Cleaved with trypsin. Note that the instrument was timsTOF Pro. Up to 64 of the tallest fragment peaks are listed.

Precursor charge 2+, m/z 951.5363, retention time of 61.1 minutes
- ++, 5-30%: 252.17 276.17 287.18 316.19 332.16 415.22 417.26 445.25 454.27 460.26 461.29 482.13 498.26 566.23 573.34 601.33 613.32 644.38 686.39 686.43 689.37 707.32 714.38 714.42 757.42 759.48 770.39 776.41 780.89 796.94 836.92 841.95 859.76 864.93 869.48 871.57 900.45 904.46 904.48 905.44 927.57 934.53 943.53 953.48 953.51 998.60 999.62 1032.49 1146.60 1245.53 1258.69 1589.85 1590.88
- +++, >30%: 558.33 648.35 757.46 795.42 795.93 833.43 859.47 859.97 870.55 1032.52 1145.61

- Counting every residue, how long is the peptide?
  Its length is 19 residues.

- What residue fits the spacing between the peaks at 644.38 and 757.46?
  The interval measures 113.08 and matches leucine or isoleucine (L/I), residue mass 113.08.

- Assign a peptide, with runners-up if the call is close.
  {"ALKPSFLIGAAGQGPAFTR": "99%"}

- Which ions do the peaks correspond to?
  internal PSF (332.16), internal PSFL (445.25), internal KPSF (460.26), internal PSFLI (558.33), b6 (644.38), y6 (648.35), b7 (757.46), y7 (776.41), y16++ (795.42), y16++ isotope (795.93), y8 (833.43), y17++ (859.47), y17++ isotope (859.97), b8 (870.55), y9 (904.46), b9 (927.57), b10 (998.60), y11 (1032.52), y12 (1145.61), y13 (1258.69), y16 (1589.85)

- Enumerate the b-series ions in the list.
  b6, b7, b8, b9 and b10.

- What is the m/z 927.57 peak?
  It is b9 at m/z 927.57: the first 9 residues (ALKPSFLIG), charge 1+.

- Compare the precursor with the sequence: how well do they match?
  The expected m/z is 951.5334, making the error +3.0 ppm.